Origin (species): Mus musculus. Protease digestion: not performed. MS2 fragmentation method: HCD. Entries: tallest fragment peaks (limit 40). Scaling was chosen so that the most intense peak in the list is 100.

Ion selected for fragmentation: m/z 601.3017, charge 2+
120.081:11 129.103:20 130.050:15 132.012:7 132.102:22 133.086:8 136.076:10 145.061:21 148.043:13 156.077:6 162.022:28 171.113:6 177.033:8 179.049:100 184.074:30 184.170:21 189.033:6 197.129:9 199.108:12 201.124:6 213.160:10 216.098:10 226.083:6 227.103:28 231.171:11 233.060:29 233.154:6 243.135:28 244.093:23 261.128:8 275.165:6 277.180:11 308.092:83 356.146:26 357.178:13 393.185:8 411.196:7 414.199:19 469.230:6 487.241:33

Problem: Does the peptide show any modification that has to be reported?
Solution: No modifications to list.

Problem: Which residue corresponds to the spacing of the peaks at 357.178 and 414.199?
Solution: The gap equals 57.021 and corresponds to glycine (G), which has a residue mass of 57.021.

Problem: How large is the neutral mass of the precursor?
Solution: 1200.589 Da [(m/z − 1.00728) × 2].

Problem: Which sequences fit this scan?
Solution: NELGISTPEEL, probability 0.99

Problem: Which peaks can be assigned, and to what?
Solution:
m/z 487.241: y4
m/z 243.135: y2-H2O
m/z 356.146: internal PEE
m/z 244.093: b2
m/z 132.102: y1
m/z 414.199: b4
m/z 357.178: b3
m/z 216.098: a2
m/z 469.230: y4-H2O
m/z 226.083: b2-H2O